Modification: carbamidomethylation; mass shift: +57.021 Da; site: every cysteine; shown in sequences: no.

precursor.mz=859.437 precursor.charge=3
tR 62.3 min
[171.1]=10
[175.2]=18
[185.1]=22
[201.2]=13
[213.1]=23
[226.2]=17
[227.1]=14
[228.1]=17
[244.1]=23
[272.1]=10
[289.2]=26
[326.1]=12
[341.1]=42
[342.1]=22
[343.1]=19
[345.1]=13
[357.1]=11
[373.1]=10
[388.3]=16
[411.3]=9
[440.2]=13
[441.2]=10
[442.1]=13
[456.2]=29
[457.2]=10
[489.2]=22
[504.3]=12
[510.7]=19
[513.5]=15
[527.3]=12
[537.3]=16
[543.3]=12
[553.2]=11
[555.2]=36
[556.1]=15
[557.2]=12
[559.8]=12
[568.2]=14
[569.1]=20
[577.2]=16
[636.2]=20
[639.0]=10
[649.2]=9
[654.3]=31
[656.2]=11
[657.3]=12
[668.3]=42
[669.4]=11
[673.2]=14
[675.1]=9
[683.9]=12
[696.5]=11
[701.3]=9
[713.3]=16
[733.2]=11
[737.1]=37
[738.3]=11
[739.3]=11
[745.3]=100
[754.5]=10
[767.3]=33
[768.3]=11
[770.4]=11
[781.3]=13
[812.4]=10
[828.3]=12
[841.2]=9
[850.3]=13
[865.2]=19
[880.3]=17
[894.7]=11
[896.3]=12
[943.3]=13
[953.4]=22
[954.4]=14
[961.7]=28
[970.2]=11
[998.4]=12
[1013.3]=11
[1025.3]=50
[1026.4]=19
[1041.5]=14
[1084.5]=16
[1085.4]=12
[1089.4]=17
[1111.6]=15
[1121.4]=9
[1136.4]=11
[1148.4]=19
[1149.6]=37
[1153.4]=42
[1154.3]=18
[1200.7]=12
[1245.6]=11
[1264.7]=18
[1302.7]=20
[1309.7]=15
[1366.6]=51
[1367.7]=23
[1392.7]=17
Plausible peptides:
#1 VLDGAVLVLCAVGGVQCQTM[Oxidation]TVNR (0.99)
Modified residues: oxidation on M20; Molecular formula: C107H186N32O35S3; Calculated monoisotopic mass: 2575.2920 Da; Explained intensity: 39%; Cleavages seen: 16 of 23; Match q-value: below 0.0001; Observed mass: 2575.289 Da; Order not fixed by the main ion series: V1-L2, D3-A5, V8-A11, G14-V15
Annotation:
y1 175.2
y2 289.2
y3 388.3
y4 489.2
y5 636.2
y6 737.1
y7 865.2
y8 1025.3
y9 1153.4
y9++ 577.2
y11 1309.7
y12 1366.6
y12++ 683.9
y13++ 733.2
b2 213.1
b5 456.2
b6 555.2
b7 668.3
b11 1111.6
y9-NH3 1136.4
b6-H2O 537.3
a2 185.1
a6 527.3
b8 or b16-H2O++ 767.3
b5 M+1 457.2
b6 M+1 556.1
b7 M+1 669.4
y6 M+1 738.3
y8 M+1 1026.4
y9 M+1 1154.3
y12 M+1 1367.7

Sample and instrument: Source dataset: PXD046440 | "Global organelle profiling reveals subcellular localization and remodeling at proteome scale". The study's record names Homo sapiens and Human coronavirus OC43. Sample conditions: strain: HEK293; material: cells. Proteolytic enzyme: trypsin. Fragment spectra were generated by HCD and measured on Orbitrap Fusion Lumos. Fragment tolerance: 0.5 m/z.